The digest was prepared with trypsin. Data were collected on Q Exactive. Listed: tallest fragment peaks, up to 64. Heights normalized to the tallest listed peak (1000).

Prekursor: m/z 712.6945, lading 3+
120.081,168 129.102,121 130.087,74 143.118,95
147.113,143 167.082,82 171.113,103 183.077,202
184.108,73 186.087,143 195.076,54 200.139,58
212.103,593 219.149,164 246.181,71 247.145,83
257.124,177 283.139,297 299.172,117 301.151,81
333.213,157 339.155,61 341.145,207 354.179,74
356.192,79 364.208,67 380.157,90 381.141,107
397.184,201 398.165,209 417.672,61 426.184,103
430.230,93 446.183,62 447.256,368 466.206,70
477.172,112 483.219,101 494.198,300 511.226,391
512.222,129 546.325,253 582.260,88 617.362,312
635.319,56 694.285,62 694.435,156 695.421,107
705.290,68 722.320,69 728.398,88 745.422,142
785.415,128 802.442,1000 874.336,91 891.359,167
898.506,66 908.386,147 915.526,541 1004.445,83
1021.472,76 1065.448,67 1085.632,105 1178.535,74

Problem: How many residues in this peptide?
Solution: Residues: 21.

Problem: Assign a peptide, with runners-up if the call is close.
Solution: (ac)-SAPNANNPNEGIIGQAVNSVK
Conf.: 0.99

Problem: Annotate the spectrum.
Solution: 129.102 y1-H2O | 130.087 y1-NH3 | 143.118 internal GI-CO | 147.113 y1 | 171.113 internal GI | 183.077 b2-H2O | 184.108 internal PN-CO | 186.087 internal NA | 212.103 internal PN | 246.181 y2 | 257.124 internal GQA | 283.139 internal APN | 299.172 internal IGQ | 301.151 internal VNS | 333.213 y3 | 341.145 internal PNE | 354.179 internal APNA | 356.192 internal GQAV | 364.208 y7-H2O(2+) | 397.184 internal PNAN | 398.165 internal PNEG | 430.230 y4-NH3 | 447.256 y4 | 483.219 b5 | 511.226 internal PNANN | 546.325 y5 | 617.362 y6 | 694.285 b7-NH3 | 728.398 y7-NH3 | 745.422 y7 | 785.415 y8-NH3 | 802.442 y8 | 898.506 y9-NH3 | 915.526 y9 | 1085.632 y11